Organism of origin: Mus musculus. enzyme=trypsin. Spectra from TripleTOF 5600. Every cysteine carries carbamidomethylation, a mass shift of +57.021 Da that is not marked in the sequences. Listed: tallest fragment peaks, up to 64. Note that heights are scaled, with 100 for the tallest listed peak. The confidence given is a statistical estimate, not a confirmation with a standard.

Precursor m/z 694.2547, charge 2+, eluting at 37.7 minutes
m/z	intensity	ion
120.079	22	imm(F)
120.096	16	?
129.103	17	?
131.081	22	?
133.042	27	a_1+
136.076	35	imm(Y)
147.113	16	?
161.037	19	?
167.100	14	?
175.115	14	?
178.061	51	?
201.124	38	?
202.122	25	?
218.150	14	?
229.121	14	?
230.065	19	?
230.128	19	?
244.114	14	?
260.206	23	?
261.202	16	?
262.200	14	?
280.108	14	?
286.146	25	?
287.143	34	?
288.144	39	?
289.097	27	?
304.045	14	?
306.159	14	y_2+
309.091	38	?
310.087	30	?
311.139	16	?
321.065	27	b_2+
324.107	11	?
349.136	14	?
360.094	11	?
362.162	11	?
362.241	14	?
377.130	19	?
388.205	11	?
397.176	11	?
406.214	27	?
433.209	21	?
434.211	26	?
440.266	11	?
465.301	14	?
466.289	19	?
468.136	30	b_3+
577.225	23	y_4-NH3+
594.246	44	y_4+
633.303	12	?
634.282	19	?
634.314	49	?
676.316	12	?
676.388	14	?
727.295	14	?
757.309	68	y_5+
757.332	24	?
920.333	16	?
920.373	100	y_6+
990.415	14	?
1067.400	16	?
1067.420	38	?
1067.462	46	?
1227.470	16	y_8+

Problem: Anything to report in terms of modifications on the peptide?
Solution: None to report.

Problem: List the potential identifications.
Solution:
1) CCFYYCQMR (confident)

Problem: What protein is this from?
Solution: WAP four-disulfide core domain protein 15A (Wfdc15a, Q8BH89), residues 63 to 71.

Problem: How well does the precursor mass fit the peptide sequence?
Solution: Calculation gives m/z 694.2562, hence an error of -2.1 ppm.